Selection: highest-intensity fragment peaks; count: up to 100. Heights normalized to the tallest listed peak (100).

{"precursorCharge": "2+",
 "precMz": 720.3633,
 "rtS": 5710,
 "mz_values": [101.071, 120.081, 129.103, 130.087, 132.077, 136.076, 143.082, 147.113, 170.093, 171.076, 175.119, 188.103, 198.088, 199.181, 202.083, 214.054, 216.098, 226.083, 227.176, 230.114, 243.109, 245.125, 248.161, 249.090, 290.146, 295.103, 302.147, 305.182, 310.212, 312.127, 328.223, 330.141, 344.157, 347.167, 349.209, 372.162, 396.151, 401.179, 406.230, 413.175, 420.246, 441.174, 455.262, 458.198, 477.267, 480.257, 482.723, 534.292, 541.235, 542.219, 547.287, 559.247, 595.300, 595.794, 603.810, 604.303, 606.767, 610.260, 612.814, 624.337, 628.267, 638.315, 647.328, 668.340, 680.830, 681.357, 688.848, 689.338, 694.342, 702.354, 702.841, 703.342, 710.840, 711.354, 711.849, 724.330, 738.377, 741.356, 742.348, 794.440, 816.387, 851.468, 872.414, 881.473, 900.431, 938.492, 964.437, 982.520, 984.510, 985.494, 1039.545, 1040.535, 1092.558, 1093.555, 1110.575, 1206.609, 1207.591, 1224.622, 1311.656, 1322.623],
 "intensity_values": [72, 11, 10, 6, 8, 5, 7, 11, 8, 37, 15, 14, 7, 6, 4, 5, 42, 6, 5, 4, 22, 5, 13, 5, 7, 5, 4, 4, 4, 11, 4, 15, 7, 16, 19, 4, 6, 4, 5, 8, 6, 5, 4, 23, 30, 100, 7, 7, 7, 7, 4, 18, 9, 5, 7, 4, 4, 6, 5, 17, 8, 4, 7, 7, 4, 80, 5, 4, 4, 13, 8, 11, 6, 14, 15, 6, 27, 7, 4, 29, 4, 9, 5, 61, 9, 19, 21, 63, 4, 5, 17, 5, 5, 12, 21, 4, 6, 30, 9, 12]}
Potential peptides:
1) (+57.02)-ASNQTSLGFGATTK | 65%
Neutral mass: 1438.712 Da
Ions assigned: 147.11 (y1); 248.16 (y2); 349.21 (y3); 420.25 (y4); 477.27 (y5); 624.34 (y6); 681.36 (y7); 794.44 (y8); 881.47 (y9); 982.52 (y10); 1110.58 (y11); 1224.62 (y12); 612.81 (y12++); 1311.66 (y13); 216.10 (b2); 330.14 (b3); 458.20 (b4); 559.25 (b5); 816.39 (b8); 129.10 (y1-H2O); 130.09 (y1-NH3); 1093.56 (y11-NH3); 1206.61 (y12-H2O); 1207.59 (y12-NH3); 603.81 (y12-H2O++); 604.30 (y12-NH3++); 647.33 (y13-H2O++); 198.09 (b2-H2O); 312.13 (b3-H2O); 441.17 (b4-NH3); 541.24 (b5-H2O); 542.22 (b5-NH3); 628.27 (b6-H2O); 741.36 (b7-H2O); 101.07 (a1); 188.10 (a2); 302.15 (a3); 711.35 (precursor-H2O++); 711.85 (precursor-NH3++); 202.08 (SN internal); 230.11 (QT internal); 243.11 (NQ internal); 344.16 (NQT internal); 120.08 (F immonium)

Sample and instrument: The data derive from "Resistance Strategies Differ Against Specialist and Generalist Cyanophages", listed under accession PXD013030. Experimental condition: organism: Synechococcus; treatment: cyanophage infection. Digestion was done with trypsin. Tandem mass spectra were obtained on Q Exactive by means of HCD fragmentation.